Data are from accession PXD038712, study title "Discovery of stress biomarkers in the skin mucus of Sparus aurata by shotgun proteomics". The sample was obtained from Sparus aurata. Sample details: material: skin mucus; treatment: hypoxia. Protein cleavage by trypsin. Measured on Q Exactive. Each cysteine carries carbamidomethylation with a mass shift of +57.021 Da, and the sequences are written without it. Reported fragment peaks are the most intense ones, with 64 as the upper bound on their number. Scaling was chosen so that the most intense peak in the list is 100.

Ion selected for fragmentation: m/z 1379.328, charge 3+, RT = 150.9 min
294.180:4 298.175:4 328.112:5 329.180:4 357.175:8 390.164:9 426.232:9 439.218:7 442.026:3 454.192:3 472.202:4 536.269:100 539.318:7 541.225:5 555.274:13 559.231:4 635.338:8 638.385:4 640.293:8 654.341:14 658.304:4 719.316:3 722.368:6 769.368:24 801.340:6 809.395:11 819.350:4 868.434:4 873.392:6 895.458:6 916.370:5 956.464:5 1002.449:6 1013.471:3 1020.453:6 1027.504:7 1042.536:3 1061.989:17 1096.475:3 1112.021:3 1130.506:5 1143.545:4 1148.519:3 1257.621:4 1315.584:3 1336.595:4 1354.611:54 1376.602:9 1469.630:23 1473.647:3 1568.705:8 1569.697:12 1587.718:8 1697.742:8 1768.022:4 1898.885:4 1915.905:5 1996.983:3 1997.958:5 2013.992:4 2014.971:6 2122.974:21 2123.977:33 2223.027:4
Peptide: DLQDSVNTFGANNPLTNLVPSLQEVDPDDAFSSVPYEK
Reliability: very high
Molecular formula: C181H275N45O66; Bond coverage: 22 of 37; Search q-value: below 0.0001; Organism: Sparus aurata
Assigned peaks:
294.180 4 ?
298.175 4 int(PSL)
328.112 5 int(DPD)
329.180 4 a3
357.175 8 b3
390.164 9 int(PYE)
426.232 9 int(NPLT)
439.218 7 y3
442.026 3 ?
454.192 3 b4-H2O
472.202 4 b4
536.269 100 y4
539.318 7 int(PLTNL)
541.225 5 b5-H2O
555.274 13 int(PSLQE)
559.231 4 b5
635.338 8 y5
638.385 4 int(PLTNLV)
640.293 8 b6-H2O
654.341 14 int(PSLQEV)
658.304 4 b6
719.316 3 ?
722.368 6 y6
769.368 24 ?
801.340 6 ?
809.395 11 y7
819.350 4 ?
868.434 4 ?
873.392 6 b8
895.458 6 ?
916.370 5 ?
956.464 5 y8
1002.449 6 b9-H2O
1013.471 3 y18++
1020.453 6 b9
1027.504 7 y9
1042.536 3 ?
1061.989 17 y19++
1096.475 3 ?
1112.021 3 ?
1130.506 5 b11-H2O
1143.545 4 ?
1148.519 3 b11
1257.621 4 ?
1315.584 3 ?
1336.595 4 y12-H2O
1354.611 54 y12
1376.602 9 b13
1469.630 23 y13
1473.647 3 b14
1568.705 8 y14
1569.697 12 b15-NH3
1587.718 8 ?
1697.742 8 y15
1768.022 4 ?
1898.885 4 ?
1915.905 5 ?
1996.983 3 ?
1997.958 5 ?
2013.992 4 b19
2014.971 6 ?
2122.974 21 y19
2123.977 33 y19 M+1
2223.027 4 ?